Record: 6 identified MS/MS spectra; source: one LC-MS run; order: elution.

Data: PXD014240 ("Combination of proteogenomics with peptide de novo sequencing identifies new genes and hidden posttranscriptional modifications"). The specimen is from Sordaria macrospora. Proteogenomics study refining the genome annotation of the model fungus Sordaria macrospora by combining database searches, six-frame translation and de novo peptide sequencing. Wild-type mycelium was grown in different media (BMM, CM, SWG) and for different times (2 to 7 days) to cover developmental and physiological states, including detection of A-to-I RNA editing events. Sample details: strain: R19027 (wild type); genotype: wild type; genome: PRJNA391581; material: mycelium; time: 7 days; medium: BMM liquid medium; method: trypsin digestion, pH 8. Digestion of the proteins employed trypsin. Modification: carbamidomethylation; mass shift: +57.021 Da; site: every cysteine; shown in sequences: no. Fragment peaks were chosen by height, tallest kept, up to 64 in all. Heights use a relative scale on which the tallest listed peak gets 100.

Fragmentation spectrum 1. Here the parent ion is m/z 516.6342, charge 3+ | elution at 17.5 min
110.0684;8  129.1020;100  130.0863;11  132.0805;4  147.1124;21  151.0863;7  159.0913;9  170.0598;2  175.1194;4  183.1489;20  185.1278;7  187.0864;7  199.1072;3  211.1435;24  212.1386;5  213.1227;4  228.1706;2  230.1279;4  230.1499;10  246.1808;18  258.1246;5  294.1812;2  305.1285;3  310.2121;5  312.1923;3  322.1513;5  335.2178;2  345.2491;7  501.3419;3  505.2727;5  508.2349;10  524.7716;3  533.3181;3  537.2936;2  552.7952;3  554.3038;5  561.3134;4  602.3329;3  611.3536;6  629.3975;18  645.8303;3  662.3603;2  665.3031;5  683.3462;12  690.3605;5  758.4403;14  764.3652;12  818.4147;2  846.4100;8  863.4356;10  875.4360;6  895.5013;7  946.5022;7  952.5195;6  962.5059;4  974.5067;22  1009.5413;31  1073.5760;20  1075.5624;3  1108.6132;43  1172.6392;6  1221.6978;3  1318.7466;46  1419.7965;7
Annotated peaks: 147.1124 -> y1 +K, 246.1808 -> y2 +V, 345.2491 -> y3 +V, 501.3419 -> y5 +GV, 629.3975 -> y7 +GA, 758.4403 -> y8 +E, 895.5013 -> y9 +H, 952.5195 -> y10 +G, 1009.5413 -> y11 +G, 505.2727 -> y11 2+, 1108.6132 -> y12 +V, 1221.6978 -> y13 +L, 611.3536 -> y13 2+, 1318.7466 -> y14 +P, 1419.7965 -> y15 +T, 230.1499 -> b2 +KT, 552.7952 -> b12 2+, 602.3329 -> b13 2+ +V, 129.1020 -> y1-H2O, 130.0863 -> y1-NH3, 228.1706 -> y2-H2O, 212.1386 -> b2-H2O, 213.1227 -> b2-NH3, 183.1489 -> internal PL-CO, 199.1072 -> internal TP, 211.1435 -> internal PL, 294.1812 -> internal TPL-H2O, 310.2121 -> internal PLV, 312.1923 -> internal TPL, 561.3134 -> internal PLVGGH
Sequence: KTPLVGGHEGAGVVVK
Conf.: very strong, 99%
Also possible: none
Molecular formula: C69H118N20O20 | Precursor error: -1.5 ppm | Intensity explained: 67% | Cleavages seen: 14 of 15 | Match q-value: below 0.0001 | Organism: Sordaria macrospora | Stretches of unproven order: G10-A11

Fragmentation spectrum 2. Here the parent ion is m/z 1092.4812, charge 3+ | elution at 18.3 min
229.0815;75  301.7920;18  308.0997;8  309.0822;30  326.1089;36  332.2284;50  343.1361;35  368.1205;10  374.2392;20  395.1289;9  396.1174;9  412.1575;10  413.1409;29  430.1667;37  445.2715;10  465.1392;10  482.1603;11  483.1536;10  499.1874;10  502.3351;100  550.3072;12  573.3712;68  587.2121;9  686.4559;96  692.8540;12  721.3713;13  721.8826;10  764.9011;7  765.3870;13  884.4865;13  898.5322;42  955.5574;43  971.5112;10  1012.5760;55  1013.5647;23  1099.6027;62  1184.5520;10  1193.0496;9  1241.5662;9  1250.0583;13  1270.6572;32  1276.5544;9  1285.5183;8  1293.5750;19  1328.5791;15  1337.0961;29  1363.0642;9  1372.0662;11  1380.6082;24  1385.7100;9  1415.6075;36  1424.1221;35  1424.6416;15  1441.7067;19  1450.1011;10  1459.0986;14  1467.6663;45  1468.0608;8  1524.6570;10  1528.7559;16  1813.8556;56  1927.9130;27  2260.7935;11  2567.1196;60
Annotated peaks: 332.2284 -> y3 +GKK, 502.3351 -> y5 +GL, 573.3712 -> y6 +A, 686.4559 -> y7 +L, 898.5322 -> y9 +PD, 955.5574 -> y10 +G, 1012.5760 -> y11 +G, 1099.6027 -> y12 +S, 550.3072 -> y12 2+, 1270.6572 -> y14 +GN, 692.8540 -> y15 2+ +N, 721.3713 -> y16 2+ +G, 1528.7559 -> y17 +S, 764.9011 -> y17 2+, 1813.8556 -> y20 +GNN, 1927.9130 -> y21 +N, 343.1361 -> b3 +NNN, 430.1667 -> b4 +S, 2567.1196 -> y27-H2O, 326.1089 -> b3-NH3, 412.1575 -> b4-H2O, 413.1409 -> b4-NH3, 499.1874 -> b5-H2O, 587.2121 -> b6-NH3
Sequence: NNNSSSSSNNNNNNGNNSGNGNSGGPDLAGLGKK
Conf.: strong, 90%
Also possible: none
Molecular formula: C123H199N49O57 | Precursor error: +1.2 ppm | Intensity explained: 58% | Cleavages seen: 16 of 33 | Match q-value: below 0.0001 | Organism: Sordaria macrospora | Stretches of unproven order: S5-N13, G15-N17, G21-N22, P26-D27, G30-L31, G32-K34

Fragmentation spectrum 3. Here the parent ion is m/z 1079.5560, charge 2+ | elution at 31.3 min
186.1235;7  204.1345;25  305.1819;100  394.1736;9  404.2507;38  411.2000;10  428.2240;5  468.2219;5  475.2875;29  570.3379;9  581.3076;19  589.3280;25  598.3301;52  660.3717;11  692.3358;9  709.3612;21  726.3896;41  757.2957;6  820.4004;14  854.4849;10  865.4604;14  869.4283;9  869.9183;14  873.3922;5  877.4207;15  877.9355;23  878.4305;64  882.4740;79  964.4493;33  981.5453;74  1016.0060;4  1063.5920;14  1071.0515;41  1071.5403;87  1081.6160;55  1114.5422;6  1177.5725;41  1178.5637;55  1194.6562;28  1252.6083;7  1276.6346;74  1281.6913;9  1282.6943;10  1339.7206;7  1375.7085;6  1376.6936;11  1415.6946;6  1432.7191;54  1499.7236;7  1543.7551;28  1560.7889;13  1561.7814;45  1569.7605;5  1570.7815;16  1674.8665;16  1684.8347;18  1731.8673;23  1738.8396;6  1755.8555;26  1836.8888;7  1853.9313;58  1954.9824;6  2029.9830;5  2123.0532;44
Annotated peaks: 204.1345 -> y2 +GK, 305.1819 -> y3 +T, 404.2507 -> y4 +V, 475.2875 -> y5 +A, 589.3280 -> y6 +N, 660.3717 -> y7 +A, 820.4004 -> y8 +C, 877.4207 -> y9 +G, 964.4493 -> y10 +S, 1177.5725 -> y12 +VN, 1276.6346 -> y13 +V, 1375.7085 -> y14 +V, 1432.7191 -> y15 +G, 1560.7889 -> y16 +Q, 2029.9830 -> y21, 186.1235 -> b2 +KG, 428.2240 -> b4 +NQ, 598.3301 -> b6 +GI, 726.3896 -> b7 +Q, 882.4740 -> b9 +GV, 981.5453 -> b10 +V, 1194.6562 -> b12 +VN, 1281.6913 -> b13 +S, 1569.7605 -> b16 +GCA, 877.9355 -> b18 2+ +NA, 1853.9313 -> b19 +V, 1954.9824 -> b20 +T, 1415.6946 -> y15-NH3, 1543.7551 -> y16-NH3, 411.2000 -> b4-NH3, 468.2219 -> b5-NH3, 581.3076 -> b6-NH3, 709.3612 -> b7-NH3, 865.4604 -> b9-NH3, 1063.5920 -> b11-NH3, 869.4283 -> b18-NH3 2+, 1836.8888 -> b19-NH3, 570.3379 -> a6, 854.4849 -> a9, 1071.0515 -> parent-NH3 2+, 1282.6943 -> b13 13C
Sequence: KGNQGIQGVVVNSGCANAVTGK
Conf.: very strong, 99%
Also possible: none
Molecular formula: C88H152N30O31S | Precursor error: +0.6 ppm | Intensity explained: 67% | Cleavages seen: 17 of 21 | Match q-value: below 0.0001 | Organism: Sordaria macrospora | Stretches of unproven order: N3-Q4, G5-I6, V11-N12, G21-K22

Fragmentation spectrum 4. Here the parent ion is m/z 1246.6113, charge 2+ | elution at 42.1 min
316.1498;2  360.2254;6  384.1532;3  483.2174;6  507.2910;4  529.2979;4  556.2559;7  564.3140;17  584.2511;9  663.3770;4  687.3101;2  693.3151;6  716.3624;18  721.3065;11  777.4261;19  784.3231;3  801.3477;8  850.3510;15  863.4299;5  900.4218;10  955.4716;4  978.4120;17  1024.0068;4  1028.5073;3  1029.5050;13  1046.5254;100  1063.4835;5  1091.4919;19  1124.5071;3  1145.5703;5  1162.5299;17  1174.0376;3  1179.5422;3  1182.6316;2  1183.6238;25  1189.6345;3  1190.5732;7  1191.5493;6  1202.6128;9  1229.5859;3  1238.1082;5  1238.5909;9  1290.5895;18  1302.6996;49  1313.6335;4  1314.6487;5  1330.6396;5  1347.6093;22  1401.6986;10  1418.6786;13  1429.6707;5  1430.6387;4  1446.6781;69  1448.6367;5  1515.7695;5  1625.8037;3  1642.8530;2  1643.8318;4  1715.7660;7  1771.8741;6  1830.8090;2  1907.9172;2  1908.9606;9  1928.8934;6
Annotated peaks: 360.2254 -> y3 +NVK, 507.2910 -> y4 +F, 564.3140 -> y5 +G, 663.3770 -> y6 +V, 777.4261 -> y7 +N, 1046.5254 -> y10 +PGD, 1202.6128 -> y12 +GV, 1401.6986 -> y14 +AQ, 1642.8530 -> y16 +QL, 1771.8741 -> y17 +E, 1908.9606 -> y18 +H, 316.1498 -> b3 +SVE, 584.2511 -> b5 +MH, 721.3065 -> b6 +H, 850.3510 -> b7 +E, 978.4120 -> b8 +Q, 1091.4919 -> b9 +L, 1162.5299 -> b10 +A, 1290.5895 -> b11 +Q, 1347.6093 -> b12 +G, 1446.6781 -> b13 +V, 1715.7660 -> b16 +PGD, 1928.8934 -> b18 +NV, 1028.5073 -> y10-H2O, 1029.5050 -> y10-NH3, 1313.6335 -> y13-NH3, 556.2559 -> a5, 693.3151 -> a6, 1418.6786 -> a13, 384.1532 -> internal PGDN, 483.2174 -> internal PGDNV
Sequence: SVEMHHEQLAQGVPGDNVGFNVK
Conf.: strong, 90%
Also possible: none
Molecular formula: C107H166N32O35S | Precursor error: +6.7 ppm | Intensity explained: 67% | Cleavages seen: 15 of 22 | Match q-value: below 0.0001 | Organism: Sordaria macrospora | Stretches of unproven order: S1-E3, M4-H5, P14-D16, N21-K23

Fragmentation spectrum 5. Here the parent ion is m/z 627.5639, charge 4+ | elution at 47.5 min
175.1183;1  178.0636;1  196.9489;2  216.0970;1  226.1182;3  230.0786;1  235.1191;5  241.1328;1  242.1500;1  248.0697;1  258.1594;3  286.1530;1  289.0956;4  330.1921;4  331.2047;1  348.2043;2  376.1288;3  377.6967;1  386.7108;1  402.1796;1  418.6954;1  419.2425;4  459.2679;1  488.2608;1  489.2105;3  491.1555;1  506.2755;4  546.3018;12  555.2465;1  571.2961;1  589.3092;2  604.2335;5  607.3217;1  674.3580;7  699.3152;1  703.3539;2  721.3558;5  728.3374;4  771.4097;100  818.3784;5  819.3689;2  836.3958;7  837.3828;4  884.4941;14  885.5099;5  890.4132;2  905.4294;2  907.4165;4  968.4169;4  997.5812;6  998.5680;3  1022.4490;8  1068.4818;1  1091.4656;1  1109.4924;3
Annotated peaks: 175.1183 -> y1 +R, 331.2047 -> y3 +VG, 459.2679 -> y4 +Q, 546.3018 -> y5 +S, 674.3580 -> y6 +Q, 771.4097 -> y7 +P, 884.4941 -> y8 +I, 997.5812 -> y9 +I, 235.1191 -> b2 +HP, 348.2043 -> b3 +L, 419.2425 -> b4 +A, 506.2755 -> b5 +S, 607.3217 -> b6 +T, 721.3558 -> b7 +N, 836.3958 -> b8 +D, 418.6954 -> b8 2+, 907.4165 -> b9 +A, 1022.4490 -> b10 +D, 1109.4924 -> b11 +S, 555.2465 -> b11 2+, 377.6967 -> y7-NH3 2+, 330.1921 -> b3-H2O, 488.2608 -> b5-H2O, 589.3092 -> b6-H2O, 703.3539 -> b7-H2O, 818.3784 -> b8-H2O, 819.3689 -> b8-NH3, 890.4132 -> b9-NH3, 1091.4656 -> b11-H2O, 216.0970 -> internal TN, 226.1182 -> internal PQ, 230.0786 -> internal ND, 242.1500 -> internal QL, 248.0697 -> internal SC, 289.0956 -> internal CQ, 376.1288 -> internal SCQ, 402.1796 -> internal CQL, 489.2105 -> internal SCQL, 491.1555 -> internal DSCQ
Sequence: HPLASTNDADSCQLIIPQSQVGR
Conf.: very strong, 99%
Also possible: none
Molecular formula: C104H171N33O37S | Precursor error: +1.2 ppm | Intensity explained: 85% | Cleavages seen: 18 of 22 | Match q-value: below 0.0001 | Organism: Sordaria macrospora | Stretches of unproven order: H1-P2, C12-L14, V21-G22

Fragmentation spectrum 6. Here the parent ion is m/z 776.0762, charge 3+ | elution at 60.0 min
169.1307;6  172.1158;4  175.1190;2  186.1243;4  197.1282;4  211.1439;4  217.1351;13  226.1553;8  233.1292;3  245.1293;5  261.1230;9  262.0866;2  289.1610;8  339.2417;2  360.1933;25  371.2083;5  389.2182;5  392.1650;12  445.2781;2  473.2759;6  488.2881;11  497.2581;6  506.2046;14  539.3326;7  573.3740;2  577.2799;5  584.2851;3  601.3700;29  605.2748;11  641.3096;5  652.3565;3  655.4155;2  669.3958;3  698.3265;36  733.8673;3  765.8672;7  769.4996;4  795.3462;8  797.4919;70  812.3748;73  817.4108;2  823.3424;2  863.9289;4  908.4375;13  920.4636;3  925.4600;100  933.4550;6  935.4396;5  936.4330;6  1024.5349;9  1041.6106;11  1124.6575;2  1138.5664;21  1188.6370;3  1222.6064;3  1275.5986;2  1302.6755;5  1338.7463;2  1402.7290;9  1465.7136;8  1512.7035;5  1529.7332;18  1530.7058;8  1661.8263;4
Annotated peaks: 175.1190 -> y1 +R, 289.1610 -> y3 +GG, 360.1933 -> y4 +A, 497.2581 -> y5 +H, 584.2851 -> y6 +S, 641.3096 -> y7 +G, 698.3265 -> y8 +G, 812.3748 -> y9 +N, 925.4600 -> y10 +L, 1024.5349 -> y11 +V, 1138.5664 -> y12 +N, 1529.7332 -> y15 +PFM[+15.9949], 226.1553 -> b2 +KP, 389.2182 -> b3 +Y, 488.2881 -> b4 +V, 601.3700 -> b5 +L, 797.4919 -> b7 +PV, 1041.6106 -> b9 +PF, 1188.6370 -> b10 +M[+15.9949], 1302.6755 -> b11 +N, 795.3462 -> y9-NH3, 908.4375 -> y10-NH3, 1512.7035 -> y15-NH3, 371.2083 -> b3-H2O, 573.3740 -> a5, 769.4996 -> a7, 197.1282 -> internal PV, 211.1439 -> internal LP, 217.1351 -> internal PF-CO, 233.1292 -> internal PY-CO, 245.1293 -> internal PF, 261.1230 -> internal PY, 262.0866 -> internal M[+15.9949]N, 392.1650 -> internal PFM[+15.9949], 473.2759 -> internal PYVL, 506.2046 -> internal PFM[+15.9949]N, 605.2748 -> internal PFM[+15.9949]NV, 669.3958 -> internal PYVLPV
Sequence: KPYVLPVPFM[+15.9949]NVLNGGSHAGGR
Conf.: very strong, 99%
Also possible: none
Molecular formula: C105H164N30O28S | Precursor error: +0.7 ppm | Intensity explained: 84% | Cleavages seen: 17 of 21 | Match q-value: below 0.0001 | Organism: Sordaria macrospora | Stretches of unproven order: K1-P2, P6-V7, P8-F9